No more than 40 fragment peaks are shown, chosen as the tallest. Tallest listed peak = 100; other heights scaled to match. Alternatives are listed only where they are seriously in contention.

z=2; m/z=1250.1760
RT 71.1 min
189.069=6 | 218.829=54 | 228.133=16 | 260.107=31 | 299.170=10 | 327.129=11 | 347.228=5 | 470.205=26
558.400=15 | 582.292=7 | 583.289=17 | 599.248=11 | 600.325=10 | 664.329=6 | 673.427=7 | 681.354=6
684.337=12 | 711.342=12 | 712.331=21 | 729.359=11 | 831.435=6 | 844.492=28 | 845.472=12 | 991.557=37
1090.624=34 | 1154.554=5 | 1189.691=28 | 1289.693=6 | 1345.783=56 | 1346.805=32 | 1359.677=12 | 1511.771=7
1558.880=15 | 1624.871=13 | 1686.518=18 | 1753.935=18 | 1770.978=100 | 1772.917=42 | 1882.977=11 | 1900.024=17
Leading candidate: GMALNLEPDNVGVVVFGNDK[Carbamidomethyl]LIK
Estimated confidence: 70%
Also possible: something else (confidence 30%)
Fragment assignments:
* 189.069 = b2
* 228.133 = internal-LN
* 260.107 = b3
* 299.170 = internal-ALN
* 327.129 = internal-PDN
* 470.205 = b5-NH3
* 558.400 = y4
* 582.292 = internal-PDNVGV
* 583.289 = b6-NH3
* 600.325 = b6
* 673.427 = y5
* 711.342 = b7-H2O
* 712.331 = b7-NH3
* 729.359 = b7
* 844.492 = y7
* 991.557 = y8
* 1090.624 = y9
* 1154.554 = b11
* 1189.691 = y10
* 1345.783 = y12
* 1558.880 = y14
* 1753.935 = y16-NH3
* 1770.978 = y16
* 1882.977 = y17-NH3
* 1900.024 = y17

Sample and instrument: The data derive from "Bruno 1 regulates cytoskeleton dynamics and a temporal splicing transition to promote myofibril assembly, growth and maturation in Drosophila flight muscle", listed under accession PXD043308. The material is from Drosophila melanogaster. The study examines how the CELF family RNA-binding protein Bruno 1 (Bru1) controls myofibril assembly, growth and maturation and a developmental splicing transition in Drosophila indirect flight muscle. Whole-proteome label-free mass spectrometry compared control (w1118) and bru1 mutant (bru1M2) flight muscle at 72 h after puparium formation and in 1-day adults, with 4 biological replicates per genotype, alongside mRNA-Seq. Sample conditions: material: flight muscle. The proteins underwent trypsin digestion. Note that the data were acquired on Q Exactive HF with HCD fragmentation.